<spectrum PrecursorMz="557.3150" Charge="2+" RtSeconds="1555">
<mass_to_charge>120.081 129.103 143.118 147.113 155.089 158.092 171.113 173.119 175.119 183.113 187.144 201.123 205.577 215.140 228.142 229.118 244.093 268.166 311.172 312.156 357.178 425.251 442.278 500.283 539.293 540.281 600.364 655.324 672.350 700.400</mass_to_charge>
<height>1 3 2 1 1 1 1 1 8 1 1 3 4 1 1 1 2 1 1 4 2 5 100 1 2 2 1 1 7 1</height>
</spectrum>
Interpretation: RMGVIDPGLR
Estimated confidence: low, 60%
Alternative assignments: none in contention
Fragment matches:
  175.119 y1+
  442.278 y4+
  672.350 b6+
  158.092 y1-NH3+
  425.251 y4-NH3+
  539.293 y5-H2O+
  540.281 y5-NH3+
  655.324 b6-NH3+
  143.118 GL-CO internal
  171.113 GL internal
  201.123 ID-CO internal
  229.118 ID internal
  268.166 PGL internal

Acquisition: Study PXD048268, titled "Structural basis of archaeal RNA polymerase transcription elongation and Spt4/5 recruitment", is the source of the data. The sample was prepared from Pyrococcus furiosus. Sample details: material: His-tag affinity eluate from cell lysate; genotype: His-tagged rpoD (RNA polymerase subunit D); treatment: pulldown bait: His-tagged RNA polymerase; time: 12 hours growth; medium: half-strength SME with yeast extract, peptone, pyruvate; setting: 95 °C, anaerobic. The enzyme used for digestion was trypsin. Tandem mass spectra were obtained on Q Exactive HF.